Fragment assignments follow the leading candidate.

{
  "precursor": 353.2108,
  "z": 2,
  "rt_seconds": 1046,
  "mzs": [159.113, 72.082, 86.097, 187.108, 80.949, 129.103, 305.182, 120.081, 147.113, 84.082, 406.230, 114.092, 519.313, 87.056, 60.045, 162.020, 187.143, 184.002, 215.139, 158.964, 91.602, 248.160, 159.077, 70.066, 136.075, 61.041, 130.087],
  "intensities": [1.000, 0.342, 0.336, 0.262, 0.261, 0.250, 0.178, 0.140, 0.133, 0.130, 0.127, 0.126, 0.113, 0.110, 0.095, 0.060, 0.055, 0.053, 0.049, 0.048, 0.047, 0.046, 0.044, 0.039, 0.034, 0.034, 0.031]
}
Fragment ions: 60.045 is a_1, 72.082 is V immonium, 84.082 is K-NH3 immonium, 86.097 is L/I immonium, 129.103 is y_1-H2O, 130.087 is y_1-NH3, 147.113 is y_1, 159.077 is internal-TG, 159.113 is a_2, 187.108 is b_2, 187.143 is internal-LT-CO, 215.139 is internal-LT, 248.160 is y_2, 305.182 is y_3, 406.230 is y_4, 519.313 is y_5
Peptide candidates:
#1 SVLTGTK - secure
Modified residues: none | Explained intensity: 77% | Bonds covered: 5 of 6 | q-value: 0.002 | Species: Homo sapiens | Neutral mass: 704.407 Da | Stretches of unproven order: S1-V2

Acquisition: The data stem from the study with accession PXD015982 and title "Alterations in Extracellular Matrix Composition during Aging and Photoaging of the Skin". organism=Homo sapiens. Conditions of this sample: material: skin, hip; extract: cellular fraction (NaCl/CHAPS). enzyme=trypsin. Note that the instrument was LTQ Orbitrap Velos.